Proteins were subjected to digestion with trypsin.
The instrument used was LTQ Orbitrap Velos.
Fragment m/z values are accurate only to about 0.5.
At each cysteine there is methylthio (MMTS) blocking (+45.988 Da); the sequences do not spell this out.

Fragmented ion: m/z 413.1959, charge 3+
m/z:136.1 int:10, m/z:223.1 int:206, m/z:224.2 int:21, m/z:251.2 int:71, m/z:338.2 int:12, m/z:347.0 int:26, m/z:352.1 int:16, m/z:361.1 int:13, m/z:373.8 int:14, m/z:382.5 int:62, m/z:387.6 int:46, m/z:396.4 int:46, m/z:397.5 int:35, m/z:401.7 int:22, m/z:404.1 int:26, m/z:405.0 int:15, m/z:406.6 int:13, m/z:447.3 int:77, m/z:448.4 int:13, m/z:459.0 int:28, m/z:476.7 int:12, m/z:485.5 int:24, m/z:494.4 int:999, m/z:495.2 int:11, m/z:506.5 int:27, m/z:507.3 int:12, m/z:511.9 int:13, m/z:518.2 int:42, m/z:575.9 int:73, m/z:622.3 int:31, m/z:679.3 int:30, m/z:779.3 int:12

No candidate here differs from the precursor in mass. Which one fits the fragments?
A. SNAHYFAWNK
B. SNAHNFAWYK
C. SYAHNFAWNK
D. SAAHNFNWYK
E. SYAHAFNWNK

SYAHNFAWNK, candidate C. In terms of matched b and y ions, the counts are 6 for A, 1 for B, 10 for C, 1 for D and 8 for E.

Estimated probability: 0.99
Marked peaks: 494.4 (y8²⁺); 223.1 (a2); 447.3 (y3); 575.9 (y9²⁺); 251.2 (b2); 396.4 (b7²⁺); 518.2 (y4); 448.4 (y3 13C)